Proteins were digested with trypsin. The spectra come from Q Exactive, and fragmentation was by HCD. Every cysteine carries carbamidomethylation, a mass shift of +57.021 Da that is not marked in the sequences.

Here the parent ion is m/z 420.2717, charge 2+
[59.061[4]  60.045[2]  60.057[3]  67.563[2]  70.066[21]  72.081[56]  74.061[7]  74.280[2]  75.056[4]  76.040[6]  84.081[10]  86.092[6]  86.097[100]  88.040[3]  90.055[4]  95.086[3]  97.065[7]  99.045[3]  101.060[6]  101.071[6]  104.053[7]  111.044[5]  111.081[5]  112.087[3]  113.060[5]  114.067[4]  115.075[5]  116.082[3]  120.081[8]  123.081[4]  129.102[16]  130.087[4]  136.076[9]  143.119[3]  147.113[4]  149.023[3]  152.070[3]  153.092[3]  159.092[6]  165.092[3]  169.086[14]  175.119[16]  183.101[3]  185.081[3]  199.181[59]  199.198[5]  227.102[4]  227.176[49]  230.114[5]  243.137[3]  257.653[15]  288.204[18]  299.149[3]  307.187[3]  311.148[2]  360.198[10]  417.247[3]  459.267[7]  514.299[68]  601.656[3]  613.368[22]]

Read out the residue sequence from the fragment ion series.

Precursor record: m/z 420.2717 | charge 2+ | neutral mass 838.529 Da.

y ions: C-terminus first, starting mass water plus a proton (19.018):
y1 175.119: +156.101 = R
y2 288.204: +113.085 = L/I
y3 417.247: +129.043 = E
y4 514.299: +97.052 = P
y5 613.368: +99.069 = V
Gap between the last y ion and the whole peptide (MH+): 226.17 = possibly L/I + L/I

Combined: [gap 226.17]VPELR. These steps give only the mass of each gap. Leu and Ile weigh the same, so both are written L.

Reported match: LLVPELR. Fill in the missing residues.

Gap 226.17 -> LL (226.168)
Calculated mass 838.528 Da; observed 838.529 Da.

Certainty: high
Peaks accounted for: 175.119 [y1 +R] | 288.204 [y2 +L] | 417.247 [y3 +E] | 514.299 [y4 +P] | 257.653 [y4^2] | 613.368 [y5 +V] | 307.187 [y5^2] | 227.176 [b2 +LL] | 199.181 [a2] | 227.102 [internal PE] | 70.066 [Imm-P] | 72.081 [Imm-V] | 86.097 [Imm-L/I] | 112.087 [Imm-R-17]